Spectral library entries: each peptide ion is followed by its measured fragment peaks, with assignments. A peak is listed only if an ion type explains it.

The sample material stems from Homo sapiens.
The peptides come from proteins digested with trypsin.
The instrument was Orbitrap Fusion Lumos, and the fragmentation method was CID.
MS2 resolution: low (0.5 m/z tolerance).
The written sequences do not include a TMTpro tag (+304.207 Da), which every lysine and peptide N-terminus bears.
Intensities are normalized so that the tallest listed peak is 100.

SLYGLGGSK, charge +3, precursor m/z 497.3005
419.53 19 b5(2+)
448.20 25 b6(2+)
451.20 48 y1
452.13 6 y1 M+1
476.67 25 b7(2+)
491.20 100 p-H2O(3+)
520.20 42 b8(2+)
538.27 12 y2
595.27 14 y3
652.27 13 y4
653.13 4 y4 M+1
725.27 10 b4
838.33 4 b5
Certainty: high, 99%

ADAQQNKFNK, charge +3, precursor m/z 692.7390
376.27 13 b1
451.20 11 y1
491.13 100 b2
562.33 8 b3
565.20 11 y2
572.87 18 y4(2+)
629.73 21 y5(2+)
682.80 19 b7(2+)
712.40 15 y3
756.60 12 b8(2+)
757.87 8 y7(2+)
784.60 6 y8-H2O(2+)
793.20 98 y8(2+)
813.60 19 b9(2+)
818.40 7 b5
851.00 16 y9(2+)
Certainty: high, 99%